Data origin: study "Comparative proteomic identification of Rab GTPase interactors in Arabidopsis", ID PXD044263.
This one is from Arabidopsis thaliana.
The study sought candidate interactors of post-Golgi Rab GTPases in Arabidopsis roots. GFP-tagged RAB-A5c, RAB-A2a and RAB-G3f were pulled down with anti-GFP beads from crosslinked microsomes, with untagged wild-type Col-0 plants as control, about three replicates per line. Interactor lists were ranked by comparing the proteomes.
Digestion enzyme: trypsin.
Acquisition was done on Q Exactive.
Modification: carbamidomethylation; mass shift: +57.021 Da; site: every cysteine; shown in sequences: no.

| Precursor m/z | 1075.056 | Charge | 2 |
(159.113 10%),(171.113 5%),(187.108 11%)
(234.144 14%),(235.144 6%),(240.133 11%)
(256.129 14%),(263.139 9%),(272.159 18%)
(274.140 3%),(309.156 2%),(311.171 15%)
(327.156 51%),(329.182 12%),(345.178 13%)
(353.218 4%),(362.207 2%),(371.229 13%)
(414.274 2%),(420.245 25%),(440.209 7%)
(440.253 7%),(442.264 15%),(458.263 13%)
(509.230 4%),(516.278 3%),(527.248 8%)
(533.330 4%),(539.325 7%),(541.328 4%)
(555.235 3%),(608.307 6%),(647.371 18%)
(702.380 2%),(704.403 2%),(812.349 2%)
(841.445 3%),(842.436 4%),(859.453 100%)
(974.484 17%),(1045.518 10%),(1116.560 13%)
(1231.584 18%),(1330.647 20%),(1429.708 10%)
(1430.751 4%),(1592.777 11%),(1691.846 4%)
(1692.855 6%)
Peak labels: 234.144 y2 +SK, 420.245 y4 +SV, 533.330 y5 +L, 647.371 y6 +N, 859.453 y8 +PD, 974.484 y9 +D, 1045.518 y10 +A, 1116.560 y11 +A, 1231.584 y12 +D, 1330.647 y13 +V, 1429.708 y14 +V, 1592.777 y15 +Y, 1691.846 y16 +V, 187.108 b2 +SV, 274.140 b3 +S, 345.178 b4 +A, 458.263 b5 +I, 841.445 y8-H2O, 842.436 y8-NH3, 256.129 b3-H2O, 440.253 b5-H2O, 539.325 b6-H2O, 702.380 b7-H2O, 159.113 a2, 235.144 int VY-CO, 263.139 int VY, 272.159 int SAI, 362.207 int VYV, 371.229 int VSAI, 527.248 int PDNLS, 1692.855 y16 13C
Peptide candidates:
1) SVSAIVYVVDAADPDNLSVSK 0.99
PTMs: none; Bond coverage: 16 of 20; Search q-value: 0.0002; Species: Arabidopsis thaliana; Observed mass: 2148.097 Da